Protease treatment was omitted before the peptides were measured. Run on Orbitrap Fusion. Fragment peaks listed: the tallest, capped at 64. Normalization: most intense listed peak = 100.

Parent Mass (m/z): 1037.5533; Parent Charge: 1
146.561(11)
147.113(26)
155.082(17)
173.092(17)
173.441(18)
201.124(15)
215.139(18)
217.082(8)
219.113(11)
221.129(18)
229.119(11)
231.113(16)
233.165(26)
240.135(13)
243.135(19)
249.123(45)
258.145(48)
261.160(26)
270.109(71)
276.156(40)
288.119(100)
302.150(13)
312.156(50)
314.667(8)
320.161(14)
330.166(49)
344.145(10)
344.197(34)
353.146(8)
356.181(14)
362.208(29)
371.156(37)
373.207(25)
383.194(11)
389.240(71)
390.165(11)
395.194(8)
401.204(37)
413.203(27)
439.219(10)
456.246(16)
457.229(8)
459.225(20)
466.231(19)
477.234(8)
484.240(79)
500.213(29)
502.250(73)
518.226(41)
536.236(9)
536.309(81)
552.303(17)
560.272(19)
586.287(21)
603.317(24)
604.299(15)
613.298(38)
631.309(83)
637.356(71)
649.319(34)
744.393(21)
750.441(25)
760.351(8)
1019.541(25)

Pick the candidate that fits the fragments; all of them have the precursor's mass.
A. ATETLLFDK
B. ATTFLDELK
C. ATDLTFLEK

Answer: C
How many b and y ions does each candidate match? 2 for A, 4 for B and 11 for C.

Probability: 0.99
Labelled peaks: 147.11 is y1 | 173.09 is b2 | 201.12 is internal DL-CO | 215.14 is internal LT | 217.08 is internal TD | 221.13 is internal TF-CO | 229.12 is internal DL | 231.11 is internal TF-H2O | 233.17 is internal FL-CO | 243.14 is internal LE | 249.12 is internal TF | 258.15 is y2-H2O | 261.16 is internal FL | 276.16 is y2 | 288.12 is b3 | 312.16 is internal TDL-H2O | 330.17 is internal TDL | 344.20 is internal LTF-H2O | 362.21 is internal LTF | 373.21 is a4 | 383.19 is b4-H2O | 389.24 is y3 | 401.20 is b4 | 477.23 is internal DLTF | 484.24 is b5-H2O | 502.25 is b5 | 536.31 is y4 | 631.31 is b6-H2O | 637.36 is y5 | 649.32 is b6 | 744.39 is b7-H2O | 750.44 is y6 | 1019.54 is parent-H2O